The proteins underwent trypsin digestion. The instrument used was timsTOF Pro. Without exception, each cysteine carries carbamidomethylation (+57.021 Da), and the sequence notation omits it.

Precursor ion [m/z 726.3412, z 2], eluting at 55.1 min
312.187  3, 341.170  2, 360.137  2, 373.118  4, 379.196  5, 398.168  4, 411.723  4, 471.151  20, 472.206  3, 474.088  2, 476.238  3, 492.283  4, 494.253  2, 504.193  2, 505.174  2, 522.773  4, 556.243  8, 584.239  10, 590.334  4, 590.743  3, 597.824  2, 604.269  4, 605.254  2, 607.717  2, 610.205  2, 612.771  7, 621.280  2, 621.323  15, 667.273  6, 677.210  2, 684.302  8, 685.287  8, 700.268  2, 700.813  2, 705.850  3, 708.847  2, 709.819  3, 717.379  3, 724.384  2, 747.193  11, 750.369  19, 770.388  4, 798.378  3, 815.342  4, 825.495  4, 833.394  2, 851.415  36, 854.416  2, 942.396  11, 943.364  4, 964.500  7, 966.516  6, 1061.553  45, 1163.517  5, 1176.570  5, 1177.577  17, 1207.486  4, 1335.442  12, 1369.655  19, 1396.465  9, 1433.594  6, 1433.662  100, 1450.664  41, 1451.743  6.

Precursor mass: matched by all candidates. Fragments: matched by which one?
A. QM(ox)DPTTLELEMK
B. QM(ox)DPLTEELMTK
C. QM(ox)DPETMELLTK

Answer: B, QM(ox)DPLTEELMTK. Compare the matched b and y ions: 3 for A, 8 for B and 3 for C.

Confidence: 99%
Labelled peaks: int. TEE 360.137 | b3-H2O 373.118 | y3 379.196 | b4-NH3 471.151 | y4 492.283 | y9-NH3^2 522.773 | b5-NH3 584.239 | y5 621.323 | b6-H2O 684.302 | b6-NH3 685.287 | y6 750.369 | y7-H2O 833.394 | y7 851.415 | b8-H2O 942.396 | b8-NH3 943.364 | y8 964.500 | y9 1061.553 | y10 1176.570